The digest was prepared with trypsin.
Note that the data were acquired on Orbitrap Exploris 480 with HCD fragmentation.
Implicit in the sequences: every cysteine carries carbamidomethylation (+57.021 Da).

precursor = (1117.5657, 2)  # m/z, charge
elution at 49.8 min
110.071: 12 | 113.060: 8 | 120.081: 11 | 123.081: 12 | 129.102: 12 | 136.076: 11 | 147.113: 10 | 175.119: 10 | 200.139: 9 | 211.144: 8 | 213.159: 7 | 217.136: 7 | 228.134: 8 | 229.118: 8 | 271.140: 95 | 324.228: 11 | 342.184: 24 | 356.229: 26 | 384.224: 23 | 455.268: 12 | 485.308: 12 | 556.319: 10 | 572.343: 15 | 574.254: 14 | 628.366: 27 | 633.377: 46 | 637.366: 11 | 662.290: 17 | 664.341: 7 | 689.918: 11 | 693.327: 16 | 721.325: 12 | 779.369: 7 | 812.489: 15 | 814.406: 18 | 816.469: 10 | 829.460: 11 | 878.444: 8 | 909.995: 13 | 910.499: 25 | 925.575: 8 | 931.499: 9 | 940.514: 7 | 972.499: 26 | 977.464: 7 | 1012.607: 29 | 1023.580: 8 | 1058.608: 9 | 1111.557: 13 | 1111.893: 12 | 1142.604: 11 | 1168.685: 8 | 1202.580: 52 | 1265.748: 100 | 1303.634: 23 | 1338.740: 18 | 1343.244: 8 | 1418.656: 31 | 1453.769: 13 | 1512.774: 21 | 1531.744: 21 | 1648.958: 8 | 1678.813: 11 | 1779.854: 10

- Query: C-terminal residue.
  The residue is arginine (R).

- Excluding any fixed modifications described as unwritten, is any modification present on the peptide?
  The answer is no.

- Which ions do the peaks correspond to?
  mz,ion
120.081,imm. F
136.076,imm. Y
175.119,y1
228.134,internal VGA
324.228,internal PII
342.184,b3
455.268,b4
556.319,b5
572.343,internal PIITF
814.406,y8
816.469,b7
931.499,b8
977.464,y9
1202.580,y12
1303.634,y13
1418.656,y14
1531.744,y15
1678.813,y16
1779.854,y17

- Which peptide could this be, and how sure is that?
  MPIITFIDTPGAYPGVGAEER (prob. 0.99)

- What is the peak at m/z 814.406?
  That's y8 at m/z 814.406, in other words the last 8 residues (PGVGAEER), charge 1+.

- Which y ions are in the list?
  y1, y8, y9, y12, y13, y14, y15, y16 and y17.